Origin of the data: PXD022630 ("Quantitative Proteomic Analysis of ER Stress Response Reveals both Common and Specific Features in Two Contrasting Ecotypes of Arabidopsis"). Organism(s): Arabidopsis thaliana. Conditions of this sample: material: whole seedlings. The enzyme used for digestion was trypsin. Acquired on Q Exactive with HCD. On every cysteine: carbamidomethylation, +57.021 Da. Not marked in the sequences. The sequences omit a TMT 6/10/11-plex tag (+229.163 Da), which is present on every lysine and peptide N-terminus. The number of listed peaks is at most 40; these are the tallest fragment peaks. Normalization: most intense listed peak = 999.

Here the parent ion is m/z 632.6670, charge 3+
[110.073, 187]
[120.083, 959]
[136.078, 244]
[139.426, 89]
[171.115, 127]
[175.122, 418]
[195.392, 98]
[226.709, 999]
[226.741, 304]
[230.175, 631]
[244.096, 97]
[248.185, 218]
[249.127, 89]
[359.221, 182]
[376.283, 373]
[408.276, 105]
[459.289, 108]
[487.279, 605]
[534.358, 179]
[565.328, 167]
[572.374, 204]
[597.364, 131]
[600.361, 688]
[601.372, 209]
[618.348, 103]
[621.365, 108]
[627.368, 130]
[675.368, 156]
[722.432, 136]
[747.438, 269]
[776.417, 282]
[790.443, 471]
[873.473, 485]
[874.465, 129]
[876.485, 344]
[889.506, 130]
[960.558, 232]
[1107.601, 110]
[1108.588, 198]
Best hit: EQIFEM[Oxidation]PTGGAAIMR, probability 99%
Modifications: oxidation on M6
Chemical formula: C79[13C]4H135N20[15N]O25S2
Precursor mass error: +16.2 ppm
Bond coverage: 10 of 14
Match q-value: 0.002
Stretches of unproven order: G10-M14
Assigned peaks:
[110.073, 187] unknown
[120.083, 959] imm F
[136.078, 244] unknown
[139.426, 89] unknown
[171.115, 127] unknown
[175.122, 418] y1
[195.392, 98] unknown
[226.709, 999] unknown
[226.741, 304] unknown
[230.175, 631] intact tag
[244.096, 97] unknown
[248.185, 218] unknown
[249.127, 89] unknown
[359.221, 182] b1
[376.283, 373] unknown
[408.276, 105] unknown
[459.289, 108] a2
[487.279, 605] b2
[534.358, 179] unknown
[565.328, 167] unknown
[572.374, 204] a3
[597.364, 131] unknown
[600.361, 688] b3
[601.372, 209] b3 iso1
[618.348, 103] y6
[621.365, 108] unknown
[627.368, 130] unknown
[675.368, 156] y7
[722.432, 136] unknown
[747.438, 269] b4
[776.417, 282] y8
[790.443, 471] unknown
[873.473, 485] y9
[874.465, 129] y9 iso1
[876.485, 344] b5
[889.506, 130] unknown
[960.558, 232] unknown
[1107.601, 110] unknown
[1108.588, 198] unknown